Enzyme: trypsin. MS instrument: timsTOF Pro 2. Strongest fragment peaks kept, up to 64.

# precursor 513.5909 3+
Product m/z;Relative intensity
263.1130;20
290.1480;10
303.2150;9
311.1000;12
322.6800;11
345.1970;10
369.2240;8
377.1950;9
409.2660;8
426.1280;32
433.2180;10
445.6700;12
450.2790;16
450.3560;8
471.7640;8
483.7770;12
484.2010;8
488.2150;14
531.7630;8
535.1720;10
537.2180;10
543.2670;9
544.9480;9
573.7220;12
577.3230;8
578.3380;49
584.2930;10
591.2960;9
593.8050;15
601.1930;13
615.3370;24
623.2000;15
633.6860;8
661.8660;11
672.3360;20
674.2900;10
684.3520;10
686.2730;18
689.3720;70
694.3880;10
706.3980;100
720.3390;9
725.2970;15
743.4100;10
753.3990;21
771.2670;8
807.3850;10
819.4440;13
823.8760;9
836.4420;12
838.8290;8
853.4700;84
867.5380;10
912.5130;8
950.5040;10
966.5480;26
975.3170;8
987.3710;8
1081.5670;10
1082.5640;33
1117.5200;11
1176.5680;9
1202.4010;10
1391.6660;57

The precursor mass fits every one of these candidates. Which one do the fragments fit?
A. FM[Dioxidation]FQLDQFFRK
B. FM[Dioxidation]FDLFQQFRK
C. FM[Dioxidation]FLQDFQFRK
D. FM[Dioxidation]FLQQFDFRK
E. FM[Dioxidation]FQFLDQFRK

B, sequence FM[Dioxidation]FDLFQQFRK. b and y ion matches: 5 for A, 11 for B, 6 for C, 5 for D and 6 for E.

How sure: 0.90
Fragment annotation:
303.22	y2
450.28	y3
578.34	y4
706.40	y5
853.47	y6
966.55	y7
483.78	y7^2
1081.57	y8
1391.67	y10
311.10	b2
686.27	b5
689.37	y5-NH3
836.44	y6-NH3
426.13	int M[Dioxidation]FD